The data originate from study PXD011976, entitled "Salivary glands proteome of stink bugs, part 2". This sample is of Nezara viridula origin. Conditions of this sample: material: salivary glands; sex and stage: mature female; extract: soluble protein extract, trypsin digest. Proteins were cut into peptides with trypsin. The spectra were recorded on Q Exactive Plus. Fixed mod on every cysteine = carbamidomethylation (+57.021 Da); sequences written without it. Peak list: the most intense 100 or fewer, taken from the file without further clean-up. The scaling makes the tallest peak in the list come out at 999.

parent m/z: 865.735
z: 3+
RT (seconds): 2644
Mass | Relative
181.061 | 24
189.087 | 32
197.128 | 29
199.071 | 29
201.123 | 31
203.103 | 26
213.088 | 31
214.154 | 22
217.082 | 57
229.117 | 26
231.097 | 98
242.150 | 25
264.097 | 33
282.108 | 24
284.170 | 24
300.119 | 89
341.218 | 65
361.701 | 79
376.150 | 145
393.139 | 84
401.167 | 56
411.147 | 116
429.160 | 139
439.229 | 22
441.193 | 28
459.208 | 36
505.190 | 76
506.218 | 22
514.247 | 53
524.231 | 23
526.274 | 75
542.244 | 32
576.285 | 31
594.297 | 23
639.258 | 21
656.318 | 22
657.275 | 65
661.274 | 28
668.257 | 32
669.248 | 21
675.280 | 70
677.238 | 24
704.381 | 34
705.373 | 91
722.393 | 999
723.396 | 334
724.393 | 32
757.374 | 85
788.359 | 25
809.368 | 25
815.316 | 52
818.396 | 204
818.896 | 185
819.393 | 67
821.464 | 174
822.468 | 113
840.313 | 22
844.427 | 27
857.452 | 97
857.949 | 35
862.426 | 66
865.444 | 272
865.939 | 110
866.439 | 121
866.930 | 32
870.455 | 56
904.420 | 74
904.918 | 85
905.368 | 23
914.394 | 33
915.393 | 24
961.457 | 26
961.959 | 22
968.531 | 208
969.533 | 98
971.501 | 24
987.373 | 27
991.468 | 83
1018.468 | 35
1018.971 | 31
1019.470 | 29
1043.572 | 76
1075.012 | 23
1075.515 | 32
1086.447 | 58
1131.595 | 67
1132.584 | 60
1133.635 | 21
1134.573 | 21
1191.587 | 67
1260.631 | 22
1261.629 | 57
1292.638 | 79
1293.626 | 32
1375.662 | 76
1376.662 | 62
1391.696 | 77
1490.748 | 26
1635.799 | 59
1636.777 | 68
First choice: ESTELDIGDPYDEYFVPVNQHK
Estimated probability: 0.99
Modified residues: none
Chemical formula: C116H167N27O41
Calculated mass: 2594.1813 Da
Explained intensity: 63%
Backbone bonds with an ion: 14 of 21
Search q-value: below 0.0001
Source protein: SEA domain-containing protein (NEZAVI_LOCUS12163, A0A9P0MT44)
Position in protein: 134-155
Taxon: Nezara viridula
Ion assignments: 284.170 y2+, 526.274 y4+, 722.393 y6+, 361.701 y6++, 821.464 y7+, 968.531 y8+, 1131.595 y9+, 1260.631 y10+, 1375.662 y11+, 1635.799 y13+, 818.396 y13++, 904.420 y15++, 1018.468 y17++, 1075.012 y18++, 217.082 b2+, 675.280 b6+, 788.359 b7+, 705.373 y6-NH3+, 199.071 b2-H2O+, 300.119 b3-H2O+, 429.160 b4-H2O+, 542.244 b5-H2O+, 657.275 b6-H2O+, 189.087 a2+, 197.128 internal-VP, 201.123 internal-LD-CO, 203.103 internal-TE-CO, 213.088 internal-DP, 229.117 internal-LD, 231.097 internal-TE, 376.150 internal-DPY, 401.167 internal-DIGD, 439.229 internal-PVNQ, 459.208 internal-TELD, 505.190 internal-PYDE, 576.285 internal-PVNQH, 668.257 internal-PYDEY, 723.396 y6+ M+1, 818.896 y13++ M+1, 819.393 y13++ M+2, 822.468 y7+ M+1, 904.918 y15++ M+1, 969.533 y8+ M+1, 1018.971 y17++ M+1, 1019.470 y17++ M+2, 1075.515 y18++ M+1, 1376.662 y11+ M+1